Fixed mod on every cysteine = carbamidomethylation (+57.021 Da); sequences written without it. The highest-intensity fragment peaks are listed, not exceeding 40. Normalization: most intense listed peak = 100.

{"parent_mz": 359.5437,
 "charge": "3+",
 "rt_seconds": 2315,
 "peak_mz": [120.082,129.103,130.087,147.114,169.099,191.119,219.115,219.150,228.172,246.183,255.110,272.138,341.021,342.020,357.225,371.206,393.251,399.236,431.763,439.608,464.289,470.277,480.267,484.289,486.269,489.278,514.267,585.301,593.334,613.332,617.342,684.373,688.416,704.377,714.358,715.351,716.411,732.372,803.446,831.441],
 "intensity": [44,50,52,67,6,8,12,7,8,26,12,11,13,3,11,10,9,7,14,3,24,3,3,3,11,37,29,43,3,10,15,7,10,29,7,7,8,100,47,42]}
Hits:
* VDRLEAFVK, probability 0.99
Share of listed intensity explained: 65%
Cleavages seen: 8 of 8
Labelled peaks: 120.082: immonium F, 129.103: y1-H2O, 130.087: y1-NH3, 147.114: y1, 191.119: internal AF-CO, 219.115: internal AF, 228.172: y2-H2O, 246.183: y2, 272.138: internal DR, 371.206: b3, 393.251: y3, 399.236: internal RLE, 431.763: y7^2+, 464.289: y4, 470.277: internal RLEA, 480.267: y8-H2O^2+, 484.289: b4, 489.278: y8^2+, 514.267: internal DRLE, 593.334: y5, 613.332: b5, 684.373: b6, 803.446: a7, 831.441: b7

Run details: The sample under study is from Homo sapiens. The enzyme used for digestion was trypsin. Fragmentation = HCD.